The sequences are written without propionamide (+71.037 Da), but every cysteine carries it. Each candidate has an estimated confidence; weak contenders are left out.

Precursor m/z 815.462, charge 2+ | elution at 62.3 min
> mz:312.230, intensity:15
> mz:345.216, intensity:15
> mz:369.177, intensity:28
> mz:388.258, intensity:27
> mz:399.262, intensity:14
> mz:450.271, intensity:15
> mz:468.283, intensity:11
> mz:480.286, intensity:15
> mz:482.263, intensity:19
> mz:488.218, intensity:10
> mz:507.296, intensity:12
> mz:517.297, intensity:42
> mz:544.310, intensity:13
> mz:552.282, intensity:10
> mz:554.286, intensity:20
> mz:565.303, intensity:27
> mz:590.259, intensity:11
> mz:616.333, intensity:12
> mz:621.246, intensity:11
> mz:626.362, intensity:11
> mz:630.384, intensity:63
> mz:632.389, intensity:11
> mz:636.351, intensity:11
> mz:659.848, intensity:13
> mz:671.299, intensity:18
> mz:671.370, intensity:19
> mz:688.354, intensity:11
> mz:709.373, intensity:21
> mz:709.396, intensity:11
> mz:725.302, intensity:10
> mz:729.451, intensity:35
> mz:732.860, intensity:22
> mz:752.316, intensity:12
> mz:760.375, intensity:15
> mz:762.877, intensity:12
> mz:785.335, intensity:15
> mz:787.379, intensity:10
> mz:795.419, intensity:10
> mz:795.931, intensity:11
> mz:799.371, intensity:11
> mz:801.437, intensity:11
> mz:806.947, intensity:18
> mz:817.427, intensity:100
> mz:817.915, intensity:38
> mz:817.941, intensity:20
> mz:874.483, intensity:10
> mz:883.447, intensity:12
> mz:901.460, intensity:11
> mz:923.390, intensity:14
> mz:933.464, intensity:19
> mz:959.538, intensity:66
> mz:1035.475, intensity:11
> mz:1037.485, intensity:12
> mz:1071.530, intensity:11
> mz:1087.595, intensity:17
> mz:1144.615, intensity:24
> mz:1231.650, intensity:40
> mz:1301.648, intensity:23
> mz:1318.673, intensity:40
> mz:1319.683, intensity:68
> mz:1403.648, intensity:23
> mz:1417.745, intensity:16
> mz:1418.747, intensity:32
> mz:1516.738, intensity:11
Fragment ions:
  388.258 y3
  517.297 y4
  630.384 y5
  729.451 y6
  959.538 y8
  1087.595 y9
  544.310 y9++
  1144.615 y10
  1231.650 y11
  616.333 y11++
  1318.673 y12
  659.848 y12++
  1417.745 y13
  709.373 y13++
  312.230 b3
  399.262 b4
  671.370 b7
  901.460 b9
  1301.648 y12-NH3
  468.283 b5-H2O
  883.447 b9-H2O
  806.947 precursor-NH3++
Interpretation: VLVSSGQTEVLEQLK [high, 99%]
PTMs: none | Share of listed intensity explained: 42% | Bonds covered: 10 of 14 | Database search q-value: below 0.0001 | Protein match: Adenomatous polyposis coli protein 2 (APC2, O95996) | Position in protein: 63-77 | Species: Homo sapiens | Observed mass: 1628.909 Da

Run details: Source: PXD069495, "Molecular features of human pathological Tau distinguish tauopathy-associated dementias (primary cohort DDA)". Source species: Homo sapiens. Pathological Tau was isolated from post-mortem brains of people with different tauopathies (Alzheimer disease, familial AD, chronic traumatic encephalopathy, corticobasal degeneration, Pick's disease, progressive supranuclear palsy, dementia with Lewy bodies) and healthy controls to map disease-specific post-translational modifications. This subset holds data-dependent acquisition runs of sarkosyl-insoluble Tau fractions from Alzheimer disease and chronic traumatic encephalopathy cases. enzyme=trypsin. MS used: timsTOF Pro.